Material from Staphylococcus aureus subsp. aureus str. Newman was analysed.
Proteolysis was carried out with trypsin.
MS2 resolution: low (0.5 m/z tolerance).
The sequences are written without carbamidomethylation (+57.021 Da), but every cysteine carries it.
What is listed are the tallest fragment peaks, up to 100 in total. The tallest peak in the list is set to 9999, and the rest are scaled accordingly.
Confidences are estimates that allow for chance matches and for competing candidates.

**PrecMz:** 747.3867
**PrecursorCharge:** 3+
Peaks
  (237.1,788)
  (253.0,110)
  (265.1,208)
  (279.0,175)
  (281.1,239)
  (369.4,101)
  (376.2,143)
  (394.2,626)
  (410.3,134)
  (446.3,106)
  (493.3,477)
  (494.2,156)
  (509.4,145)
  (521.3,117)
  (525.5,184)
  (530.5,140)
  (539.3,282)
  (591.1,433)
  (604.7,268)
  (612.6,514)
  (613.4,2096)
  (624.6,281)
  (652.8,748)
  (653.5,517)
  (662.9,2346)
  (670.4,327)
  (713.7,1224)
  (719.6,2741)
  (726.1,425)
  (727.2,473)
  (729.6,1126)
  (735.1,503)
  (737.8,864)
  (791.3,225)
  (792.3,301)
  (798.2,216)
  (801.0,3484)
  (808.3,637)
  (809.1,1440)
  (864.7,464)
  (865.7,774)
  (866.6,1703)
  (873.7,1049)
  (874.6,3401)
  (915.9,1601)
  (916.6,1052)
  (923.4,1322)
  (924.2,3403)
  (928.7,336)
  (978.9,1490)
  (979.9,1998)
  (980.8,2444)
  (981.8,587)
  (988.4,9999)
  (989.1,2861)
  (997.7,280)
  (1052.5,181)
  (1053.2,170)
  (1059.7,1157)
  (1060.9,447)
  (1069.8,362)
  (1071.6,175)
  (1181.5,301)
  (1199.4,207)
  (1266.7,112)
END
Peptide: TYEVM(+15.99)YIVR(+10.01)PNIEEDAK(+8.01)K(+8.01)
P(correct): 99%
PTMs: oxidation on M5, a heavy SILAC label on R9, a heavy SILAC label on K17 and a heavy SILAC label on K18 | Molecular formula: C80[13C]18H156N16[15N]8O32S | Precursor mass error: -1.0 ppm | Intensity explained: 58% | Bonds covered: 9 of 17 | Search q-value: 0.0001 | Measured neutral mass: 2239.138 Da | Order not fixed by the main ion series: P10-K18
Peak assignments: 988.4 y16++; 801.0 y13++; 924.2 y15++; 874.6 y14++; 719.6 y12++; 662.9 y11++; 613.4 y10++; 979.9 y16-H2O++ or y16-NH3++; 809.1 b13-H2O++; 713.7 y17+++; 1059.7 y9; 916.6 b7; 237.1 a2; 394.2 b3; 493.3 b4; 1181.5 b9; 265.1 b2; 494.2 b4 isotope